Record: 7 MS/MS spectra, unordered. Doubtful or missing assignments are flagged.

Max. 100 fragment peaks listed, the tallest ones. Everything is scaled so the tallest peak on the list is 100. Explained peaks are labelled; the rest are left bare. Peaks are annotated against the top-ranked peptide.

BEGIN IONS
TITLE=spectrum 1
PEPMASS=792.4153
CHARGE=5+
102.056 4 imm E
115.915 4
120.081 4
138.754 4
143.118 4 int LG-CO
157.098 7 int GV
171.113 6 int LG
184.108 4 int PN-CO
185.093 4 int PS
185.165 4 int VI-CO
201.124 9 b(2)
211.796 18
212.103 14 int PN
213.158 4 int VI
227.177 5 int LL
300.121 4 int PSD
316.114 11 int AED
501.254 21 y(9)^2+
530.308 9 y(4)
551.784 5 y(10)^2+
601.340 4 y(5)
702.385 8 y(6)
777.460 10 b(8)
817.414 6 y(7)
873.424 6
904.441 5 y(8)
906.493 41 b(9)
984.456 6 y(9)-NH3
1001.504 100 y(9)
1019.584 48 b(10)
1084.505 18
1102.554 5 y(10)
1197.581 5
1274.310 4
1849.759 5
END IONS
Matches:
#1 VTGHLLGVEIPNPSMISEEVIIVAEDLTPSDTAQLNR: 0.90
Share of listed intensity explained: 84% | Protein: Phosphoenolpyruvate-protein phosphotransferase (ptsI, P08838)

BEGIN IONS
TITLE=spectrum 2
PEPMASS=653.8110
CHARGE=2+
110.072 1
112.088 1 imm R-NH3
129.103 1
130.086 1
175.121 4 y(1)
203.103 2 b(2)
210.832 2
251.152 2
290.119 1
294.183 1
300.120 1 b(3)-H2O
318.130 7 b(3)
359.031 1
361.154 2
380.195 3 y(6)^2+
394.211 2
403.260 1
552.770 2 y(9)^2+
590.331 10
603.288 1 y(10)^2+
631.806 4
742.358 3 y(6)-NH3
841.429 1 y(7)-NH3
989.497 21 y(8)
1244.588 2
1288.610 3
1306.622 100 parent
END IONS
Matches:
#1 TTDMVNEGQRR: 0.99
Share of listed intensity explained: 80% | Protein: 33 kDa chaperonin (hslO, P37565)

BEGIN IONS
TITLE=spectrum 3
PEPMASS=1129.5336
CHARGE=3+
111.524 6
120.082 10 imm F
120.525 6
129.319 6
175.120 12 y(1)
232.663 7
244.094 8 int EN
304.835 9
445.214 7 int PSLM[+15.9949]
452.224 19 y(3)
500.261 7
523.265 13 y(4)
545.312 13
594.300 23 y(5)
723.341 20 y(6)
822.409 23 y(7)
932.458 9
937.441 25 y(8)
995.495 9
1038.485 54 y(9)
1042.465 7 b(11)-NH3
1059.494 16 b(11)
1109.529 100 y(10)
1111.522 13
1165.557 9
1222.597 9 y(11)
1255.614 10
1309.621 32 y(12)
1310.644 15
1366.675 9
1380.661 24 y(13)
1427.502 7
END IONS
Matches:
#1 GIENVEFAAGAPSLM[+15.9949]MGDSLASIATDVEAANYR: 0.45
#2 GIENVEFAAGAPSLMM[+15.9949]GDSLASIATDVEAANYR: 0.45
The doubt is over which residue is modified.
Protein: Malonate-semialdehyde dehydrogenase (iolA, P42412)

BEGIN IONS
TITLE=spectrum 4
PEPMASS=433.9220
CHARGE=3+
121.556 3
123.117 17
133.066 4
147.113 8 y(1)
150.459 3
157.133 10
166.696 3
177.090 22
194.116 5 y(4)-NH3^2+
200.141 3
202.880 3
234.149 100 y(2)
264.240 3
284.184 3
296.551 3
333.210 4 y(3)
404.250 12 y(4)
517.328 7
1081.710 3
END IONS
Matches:
#1 SLSGPLILDAVSK: 0.80

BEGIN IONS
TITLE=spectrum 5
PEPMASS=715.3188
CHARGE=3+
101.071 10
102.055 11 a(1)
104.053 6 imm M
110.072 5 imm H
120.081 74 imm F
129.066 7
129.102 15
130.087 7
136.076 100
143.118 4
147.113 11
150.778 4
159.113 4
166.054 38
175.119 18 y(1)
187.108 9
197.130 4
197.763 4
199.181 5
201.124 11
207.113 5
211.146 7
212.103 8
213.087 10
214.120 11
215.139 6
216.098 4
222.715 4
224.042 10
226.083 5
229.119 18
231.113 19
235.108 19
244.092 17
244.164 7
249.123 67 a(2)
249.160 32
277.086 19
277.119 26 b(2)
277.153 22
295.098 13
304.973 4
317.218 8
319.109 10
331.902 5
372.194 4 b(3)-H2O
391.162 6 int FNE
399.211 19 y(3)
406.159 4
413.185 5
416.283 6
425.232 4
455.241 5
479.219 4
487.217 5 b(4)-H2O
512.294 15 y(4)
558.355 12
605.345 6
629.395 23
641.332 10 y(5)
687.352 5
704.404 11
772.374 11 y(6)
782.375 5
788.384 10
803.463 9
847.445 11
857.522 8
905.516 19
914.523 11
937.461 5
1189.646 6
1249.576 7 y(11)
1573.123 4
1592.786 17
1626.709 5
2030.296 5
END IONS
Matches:
#1 EFIDFNESGM[+15.9949]SVMELSHR: 0.70
#2 EFIDFNESGMSVM[+15.9949]ELSHR: 0.20
The doubt is over which residue is modified.
Protein: Phosphoserine aminotransferase (serC, P80862)

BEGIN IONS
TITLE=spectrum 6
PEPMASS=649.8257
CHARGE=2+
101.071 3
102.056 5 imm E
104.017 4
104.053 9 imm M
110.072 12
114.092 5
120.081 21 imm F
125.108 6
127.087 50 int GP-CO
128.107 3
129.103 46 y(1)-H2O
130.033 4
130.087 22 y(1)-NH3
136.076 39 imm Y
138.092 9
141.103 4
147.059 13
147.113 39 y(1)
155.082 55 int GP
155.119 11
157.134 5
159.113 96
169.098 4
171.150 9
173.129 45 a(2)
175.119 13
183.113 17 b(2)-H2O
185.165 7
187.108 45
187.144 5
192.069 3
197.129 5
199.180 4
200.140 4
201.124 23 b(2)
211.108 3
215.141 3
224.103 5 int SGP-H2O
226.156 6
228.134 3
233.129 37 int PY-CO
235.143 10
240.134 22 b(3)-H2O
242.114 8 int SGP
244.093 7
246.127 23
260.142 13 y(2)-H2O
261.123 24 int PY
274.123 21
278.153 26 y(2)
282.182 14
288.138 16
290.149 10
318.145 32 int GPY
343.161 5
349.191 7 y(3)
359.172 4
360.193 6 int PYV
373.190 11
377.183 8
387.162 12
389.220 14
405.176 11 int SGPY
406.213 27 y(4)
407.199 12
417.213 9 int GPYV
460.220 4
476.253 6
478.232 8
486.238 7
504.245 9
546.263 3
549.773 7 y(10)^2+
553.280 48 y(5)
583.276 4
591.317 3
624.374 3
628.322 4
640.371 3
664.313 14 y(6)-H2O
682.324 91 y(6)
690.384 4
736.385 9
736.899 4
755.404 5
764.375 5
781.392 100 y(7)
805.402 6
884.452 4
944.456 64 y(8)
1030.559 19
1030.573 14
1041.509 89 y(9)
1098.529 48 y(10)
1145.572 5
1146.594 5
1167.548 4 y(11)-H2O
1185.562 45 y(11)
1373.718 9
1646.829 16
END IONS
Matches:
#1 LSGPYVEFGAMK: 0.99
Share of listed intensity explained: 64% | Protein: Putative amidohydrolase YtcJ (ytcJ, O34355)

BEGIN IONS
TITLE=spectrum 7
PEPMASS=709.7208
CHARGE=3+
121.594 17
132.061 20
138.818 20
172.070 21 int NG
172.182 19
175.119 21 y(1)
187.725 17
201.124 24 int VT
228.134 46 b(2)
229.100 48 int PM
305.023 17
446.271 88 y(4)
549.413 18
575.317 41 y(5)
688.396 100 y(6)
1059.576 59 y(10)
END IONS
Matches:
#1 INGEIVTPMLNGSILEGITR: 0.90
Share of listed intensity explained: 78% | Protein: Branched-chain-amino-acid aminotransferase 2 (ilvK, P39576)

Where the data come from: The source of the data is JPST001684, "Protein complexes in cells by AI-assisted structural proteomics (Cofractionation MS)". This one is from Bacillus subtilis subsp. subtilis str. 168. Enzyme used for proteolysis: trypsin. Instrument used: Q Exactive.